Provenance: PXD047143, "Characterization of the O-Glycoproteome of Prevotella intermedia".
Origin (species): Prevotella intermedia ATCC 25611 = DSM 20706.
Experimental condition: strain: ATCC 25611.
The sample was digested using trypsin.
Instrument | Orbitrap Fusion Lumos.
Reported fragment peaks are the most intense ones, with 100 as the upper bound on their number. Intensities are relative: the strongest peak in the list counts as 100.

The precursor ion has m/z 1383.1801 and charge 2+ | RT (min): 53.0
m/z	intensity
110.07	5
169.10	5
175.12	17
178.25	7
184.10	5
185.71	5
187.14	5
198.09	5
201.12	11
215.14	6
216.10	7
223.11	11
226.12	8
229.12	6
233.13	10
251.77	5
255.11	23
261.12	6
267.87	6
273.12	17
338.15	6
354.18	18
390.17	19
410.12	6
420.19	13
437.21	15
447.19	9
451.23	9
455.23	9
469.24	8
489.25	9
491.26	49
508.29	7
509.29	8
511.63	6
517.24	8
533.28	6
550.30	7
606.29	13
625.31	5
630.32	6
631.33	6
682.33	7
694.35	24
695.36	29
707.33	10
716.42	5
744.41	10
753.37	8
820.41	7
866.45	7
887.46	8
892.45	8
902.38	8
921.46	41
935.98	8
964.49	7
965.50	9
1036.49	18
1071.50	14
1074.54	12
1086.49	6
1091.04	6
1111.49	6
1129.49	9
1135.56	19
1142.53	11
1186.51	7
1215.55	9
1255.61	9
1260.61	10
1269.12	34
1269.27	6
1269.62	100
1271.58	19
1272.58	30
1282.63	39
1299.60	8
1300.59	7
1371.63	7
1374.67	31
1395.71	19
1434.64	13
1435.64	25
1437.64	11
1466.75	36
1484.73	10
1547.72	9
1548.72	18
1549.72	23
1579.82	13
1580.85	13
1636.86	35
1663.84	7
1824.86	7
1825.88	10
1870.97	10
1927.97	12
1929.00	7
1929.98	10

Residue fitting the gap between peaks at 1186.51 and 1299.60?
The match is leucine or isoleucine (L/I): gap 113.09, residue mass 113.08.

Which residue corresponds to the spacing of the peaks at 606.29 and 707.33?
The spacing of 101.04 matches threonine (T), whose residue mass is 101.05.

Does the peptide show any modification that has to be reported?
None.

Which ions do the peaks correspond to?
y1 +R = 175.12, y4 +NTT = 491.26, y5 +D = 606.29, y6 +T = 707.33, y7 +L = 820.41, y8 +T = 921.46, y9 +D = 1036.49, y10 +V = 1135.56, y11 +F = 1282.63, y12 +I = 1395.71, y13 +A = 1466.75, y14 +I = 1579.82, y15 +G = 1636.86, y16(2+) +H = 887.46, y17 +P = 1870.97, y17(2+) = 935.98, y18(2+) +G = 964.49, y20(2+) +GY = 1074.54, y23(2+) +PYE = 1269.12, b2 +EV = 229.12, b10 = 1129.49, b11 +G = 1186.51, b12 +I = 1299.60, y23-NH3(2+) = 1260.61, b10-H2O = 1111.49, a2 = 201.12, prec-NH3(2+) = 1374.67, internal PYE = 390.17, internal PYEG = 447.19, immonium H = 110.07, y23(2+) isotope = 1269.62

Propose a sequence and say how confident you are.
  EVPYEGYGPHGIAIFVDTLTDNTTR - 90%

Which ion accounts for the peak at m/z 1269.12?
That peak, m/z 1269.12, is y23(2+): the last 23 residues (PYEGYGPHGIAIFVDTLTDNTTR), charge 2+.

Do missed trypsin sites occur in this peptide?
No missed cleavages.

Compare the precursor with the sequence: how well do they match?
Theory gives m/z 1383.1745; the error is then +4.1 ppm.

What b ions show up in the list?
b2, b10, b11 and b12.